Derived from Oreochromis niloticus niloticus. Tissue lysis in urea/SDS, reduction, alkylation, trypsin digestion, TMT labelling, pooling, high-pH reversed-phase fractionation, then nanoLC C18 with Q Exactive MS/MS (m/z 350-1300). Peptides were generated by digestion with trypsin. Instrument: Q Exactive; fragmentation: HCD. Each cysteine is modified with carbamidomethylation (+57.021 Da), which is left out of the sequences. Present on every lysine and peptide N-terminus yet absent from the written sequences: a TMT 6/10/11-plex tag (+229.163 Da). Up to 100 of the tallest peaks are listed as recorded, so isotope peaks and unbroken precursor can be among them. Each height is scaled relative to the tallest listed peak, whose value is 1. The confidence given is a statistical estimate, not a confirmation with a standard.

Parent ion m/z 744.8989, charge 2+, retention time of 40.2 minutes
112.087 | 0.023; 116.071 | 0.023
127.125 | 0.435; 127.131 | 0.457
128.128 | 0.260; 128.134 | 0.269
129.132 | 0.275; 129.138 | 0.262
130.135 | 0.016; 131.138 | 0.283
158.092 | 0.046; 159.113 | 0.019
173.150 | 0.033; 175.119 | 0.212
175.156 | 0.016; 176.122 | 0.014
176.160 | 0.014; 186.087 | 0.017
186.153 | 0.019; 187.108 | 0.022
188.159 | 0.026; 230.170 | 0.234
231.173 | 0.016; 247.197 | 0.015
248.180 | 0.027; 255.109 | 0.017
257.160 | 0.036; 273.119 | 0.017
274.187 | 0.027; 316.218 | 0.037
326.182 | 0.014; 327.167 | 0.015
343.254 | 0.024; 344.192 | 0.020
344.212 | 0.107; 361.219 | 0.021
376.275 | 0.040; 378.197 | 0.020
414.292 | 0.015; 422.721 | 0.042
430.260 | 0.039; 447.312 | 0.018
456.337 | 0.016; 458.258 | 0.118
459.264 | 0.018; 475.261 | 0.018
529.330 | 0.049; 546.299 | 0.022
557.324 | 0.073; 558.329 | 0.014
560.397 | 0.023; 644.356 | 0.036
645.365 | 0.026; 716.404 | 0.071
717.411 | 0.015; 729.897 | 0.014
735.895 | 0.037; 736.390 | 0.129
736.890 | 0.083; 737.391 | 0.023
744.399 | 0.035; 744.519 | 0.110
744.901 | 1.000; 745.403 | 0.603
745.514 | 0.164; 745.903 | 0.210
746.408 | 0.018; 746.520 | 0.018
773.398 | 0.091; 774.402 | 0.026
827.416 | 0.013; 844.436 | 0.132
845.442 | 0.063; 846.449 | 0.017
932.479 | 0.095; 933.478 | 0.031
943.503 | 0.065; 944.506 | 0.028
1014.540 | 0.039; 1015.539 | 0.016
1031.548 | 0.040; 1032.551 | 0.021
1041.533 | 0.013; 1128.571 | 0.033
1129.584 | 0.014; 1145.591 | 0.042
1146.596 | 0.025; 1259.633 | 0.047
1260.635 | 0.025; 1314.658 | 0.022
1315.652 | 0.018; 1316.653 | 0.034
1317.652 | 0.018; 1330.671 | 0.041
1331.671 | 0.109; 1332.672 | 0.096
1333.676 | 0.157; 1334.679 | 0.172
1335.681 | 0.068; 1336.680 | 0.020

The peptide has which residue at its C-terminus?
Residue: arginine (R).

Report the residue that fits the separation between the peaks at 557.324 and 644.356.
The distance between the peaks is 87.032, which fits the residue mass of serine (S), 87.032.

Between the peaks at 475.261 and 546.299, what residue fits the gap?
The residue mass of alanine (A) is 71.037, which matches the gap of 71.038.

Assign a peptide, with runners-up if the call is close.
  NNVSEAVANSVR (very high, 99%)

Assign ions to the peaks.
prec^2 744.901 | a(5) 745.403 | tag reporter 127.131 | tag reporter 127.125 | tag reporter 131.138 | tag reporter 129.132 | tag reporter 128.134 | tag reporter 129.138 | tag reporter 128.128 | whole tag 230.170 | y(1) 175.119 | b(6) 844.436 | prec-NH3^2 736.390 | b(2) 458.258 | b(1) 344.212 | y(9) 932.479 | b(5) 773.398 | prec-NH3^2 M+1 736.890 | b(3) 557.324 | y(7) 716.404 | b(7) 943.503 | b(6) M+1 845.442 | a(3) 529.330 | y(1)-NH3 158.092 | y(11) 1145.591 | y(10) 1031.548 | b(8) 1014.540 | a(2) 430.260 | prec-H2O^2 735.895 | a(1) 316.218 | b(4) 644.356 | y(2)-NH3 257.160 | y(9) M+1 933.478 | b(7) M+1 944.506 | y(2) 274.187 | b(5) M+1 774.402 | b(4) M+1 645.365 | y(11) M+1 1146.596 | imm R-NH3 112.087 | prec-NH3^2 M+2 737.391 | int(VS) 187.108 | y(5) 546.299 | y(3) 361.219 | y(10) M+1 1032.551 | y(3)-NH3 344.192 | int(VS-CO) 159.113 | b(2) M+1 459.264 | a(5) M+1 746.408 | y(4) 475.261 | int(ANS) 273.119 | b(6) M+2 846.449 | int(AN) 186.087 | int(ANS-H2O) 255.109 | whole tag M+1 231.173 | tag reporter 130.135 | b(8) M+1 1015.539 | y(7) M+1 717.411 | b(3) M+1 558.329 | y(1) M+1 176.122 | b(6)-NH3 827.416

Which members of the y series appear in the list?
y1, y2, y3, y4, y5, y7, y9, y10 and y11.

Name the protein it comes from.
Triosephosphate isomerase (TPI1, A0A669CAW6), residues 193 to 204.

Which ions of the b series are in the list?
b1, b2, b3, b4, b5, b6, b7 and b8.